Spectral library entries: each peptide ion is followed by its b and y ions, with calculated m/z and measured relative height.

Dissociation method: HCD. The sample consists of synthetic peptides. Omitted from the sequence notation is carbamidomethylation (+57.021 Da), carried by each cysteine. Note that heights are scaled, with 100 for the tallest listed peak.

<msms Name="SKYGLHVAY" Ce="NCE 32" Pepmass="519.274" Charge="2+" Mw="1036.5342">
<x>182.081 216.134 253.118 343.685 352.187 393.219 411.711 428.737 436.219 475.758 489.246 549.303 602.330 659.351 686.362 785.430 822.414 856.468 950.509</x>
<RelativeIntensity>61 81 54 93 4 38 2 29 2 12 34 10 6 33 81 33 100 12 1</RelativeIntensity>
<ion>"y1" "b2" "y2" "b6++" "y3" "b7++" "y7++" "b8++" "b4" "y8++" "y4" "b5" "y5" "y6" "b6" "b7" "y7" "b8" "y8"</ion>
</msms>

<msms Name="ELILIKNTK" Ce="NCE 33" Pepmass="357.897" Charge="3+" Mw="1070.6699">
<x>147.113 245.653 248.160 302.195 358.737 362.203 415.279 490.298 603.382 716.466</x>
<RelativeIntensity>23 2 16 14 31 65 7 100 72 24</RelativeIntensity>
<ion>"y1" "y4++" "y2" "y5++" "y6++" "y3" "y7++" "y4" "y5" "y6"</ion>
</msms>

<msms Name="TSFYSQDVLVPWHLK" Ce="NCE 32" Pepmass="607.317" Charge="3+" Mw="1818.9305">
<x>147.113 189.087 260.197 336.155 340.698 390.232 397.256 499.219 583.335 586.251 661.367 680.388 714.309 742.898 779.456 829.336 892.540 928.405 991.609 1041.489 1106.636 1234.694 1321.726</x>
<RelativeIntensity>3 13 3 6 19 2 18 4 7 2 2 100 2 1 22 14 21 5 4 1 6 1 3</RelativeIntensity>
<ion>"y1" "b2" "y2" "b3" "y5++" "y6++" "y3" "b4" "y4" "b5" "y11++" "y5" "b6" "y12++" "y6" "b7" "y7" "b8" "y8" "b9" "y9" "y10" "y11"</ion>
</msms>

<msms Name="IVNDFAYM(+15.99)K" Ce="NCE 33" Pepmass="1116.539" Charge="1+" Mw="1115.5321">
<x>147.113 213.160 294.148 327.203 442.230 457.212 528.249 589.298 660.335 675.317 790.344 823.398 904.387</x>
<RelativeIntensity>22 62 88 29 97 100 58 42 70 38 15 25 15</RelativeIntensity>
<ion>"y1" "b2" "y2" "b3" "b4" "y3" "y4" "b5" "b6" "y5" "y6" "b7" "y7"</ion>
</msms>

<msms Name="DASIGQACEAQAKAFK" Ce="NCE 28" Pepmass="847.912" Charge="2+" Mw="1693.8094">
<x>147.113 187.071 274.103 294.181 365.218 387.187 444.209 493.313 526.763 562.282 564.350 572.267 626.311 643.305 654.822 692.409 701.325 711.364 754.880 763.446 790.398 892.489 1052.519 1123.556 1131.474 1202.511 1251.615 1308.636 1401.643 1421.721</x>
<RelativeIntensity>21 15 91 31 49 13 13 25 4 13 29 12 17 19 100 14 6 62 87 30 36 31 76 85 4 8 22 87 6 6</RelativeIntensity>
<ion>"y1" "b2" "b3" "y2" "y3" "b4" "b5" "y4" "y9++" "y10++" "y5" "b6" "y11++" "b7" "y12++" "y6" "b14++" "y13++" "y14++" "y7" "y15++" "y8" "y9" "y10" "b11" "b12" "y11" "y12" "b14" "y13"</ion>
</msms>

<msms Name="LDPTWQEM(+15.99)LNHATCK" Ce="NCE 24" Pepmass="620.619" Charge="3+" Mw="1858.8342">
<x>229.118 408.191 560.250 624.279 717.319 767.842 816.369 873.882</x>
<RelativeIntensity>25 3 3 11 33 17 100 8</RelativeIntensity>
<ion>"b2" "y3" "y9++" "y10++" "y11++" "y12++" "y13++" "y14++"</ion>
</msms>

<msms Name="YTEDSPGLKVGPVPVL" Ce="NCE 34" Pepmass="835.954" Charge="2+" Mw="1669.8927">
<x>132.102 231.170 265.118 328.223 394.161 427.292 509.188 524.344 581.366 596.220 639.377 680.434 693.273 750.294 754.422 808.529 863.378 921.613 978.635 991.473 1075.687 1090.542 1147.563 1162.719 1244.616 1277.746 1343.684 1406.789</x>
<RelativeIntensity>2 16 23 100 3 1 7 3 3 7 2 4 1 2 2 8 6 2 4 3 23 7 6 5 2 3 9 2</RelativeIntensity>
<ion>"y1" "y2" "b2" "y3" "b3" "y4" "b4" "y5" "y6" "b5" "y13++" "y7" "b6" "b7" "y15++" "y8" "b8" "y9" "y10" "b9" "y11" "b10" "b11" "y12" "b12" "y13" "b13" "y14"</ion>
</msms>

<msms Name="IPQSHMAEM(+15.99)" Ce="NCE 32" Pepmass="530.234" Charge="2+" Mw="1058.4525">
<x>166.053 211.144 295.096 366.133 383.189 473.691 497.173 563.294 634.232 694.334 721.264 765.371 849.323 946.376</x>
<RelativeIntensity>100 4 5 6 3 62 7 5 4 3 9 2 14 22</RelativeIntensity>
<ion>"y1" "b2" "y2" "y3" "b7++" "y8++" "y4" "b5" "y5" "b6" "y6" "b7" "y7" "y8"</ion>
</msms>

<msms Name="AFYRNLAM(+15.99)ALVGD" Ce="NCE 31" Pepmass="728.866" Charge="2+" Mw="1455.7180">
<x>134.045 191.066 219.113 290.135 403.219 418.724 492.242 527.761 584.303 652.320 765.404 836.441 983.477 1054.514 1167.598 1238.620 1266.666</x>
<RelativeIntensity>3 7 3 11 2 14 100 33 1 3 9 22 14 55 34 1 1</RelativeIntensity>
<ion>"y1" "y2" "b2" "y3" "y4" "b7++" "b8++" "b9++" "b10++" "b5" "b6" "b7" "b8" "b9" "b10" "y11" "b11"</ion>
</msms>

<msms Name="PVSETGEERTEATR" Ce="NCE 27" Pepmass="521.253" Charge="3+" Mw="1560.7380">
<x>197.128 284.160 431.723 524.755 575.278 639.800 683.316 732.850</x>
<RelativeIntensity>11 2 5 3 6 5 100 19</RelativeIntensity>
<ion>"b2" "b3" "y7++" "y9++" "y10++" "y11++" "y12++" "y13++"</ion>
</msms>